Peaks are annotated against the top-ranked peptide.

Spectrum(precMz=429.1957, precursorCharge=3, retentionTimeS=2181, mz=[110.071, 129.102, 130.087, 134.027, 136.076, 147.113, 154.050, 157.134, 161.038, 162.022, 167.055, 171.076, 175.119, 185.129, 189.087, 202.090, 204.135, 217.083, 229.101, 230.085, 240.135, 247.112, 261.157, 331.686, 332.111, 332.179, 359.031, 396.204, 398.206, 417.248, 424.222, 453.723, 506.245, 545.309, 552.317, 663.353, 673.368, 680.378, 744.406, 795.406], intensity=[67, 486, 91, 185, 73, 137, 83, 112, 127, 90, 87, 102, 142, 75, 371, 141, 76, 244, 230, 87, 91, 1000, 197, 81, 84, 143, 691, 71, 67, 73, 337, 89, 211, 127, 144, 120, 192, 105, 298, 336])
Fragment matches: 147.11: y1 | 204.14: y2 | 261.16: y3 | 424.22: y4 | 552.32: y5 | 680.38: y6 | 795.41: y7 | 398.21: y7^2+ | 506.25: y9^2+ | 129.10: y1-H2O | 130.09: y1-NH3 | 663.35: y6-NH3 | 332.18: y6-NH3^2+ | 453.72: y8-H2O^2+ | 134.03: a1 | 247.11: a2 | 189.09: SE-CO internal | 217.08: SE internal | 332.11: SED internal | 136.08: immonium Y
Best hit: C(cm)ISEDQKYGGK - 99%
Modifications: carboxymethylation on C1
Formula: C53H84N14O21S
Precursor mass error: -0.3 ppm
Matched intensity: 60%
From protein: Cell growth-regulating nucleolar protein (LYAR, Q9NX58)
Location: 51-61
Precursor neutral mass: 1284.565 Da

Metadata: Organism: Homo sapiens. The digestion used trypsin. The data come from Orbitrap Fusion.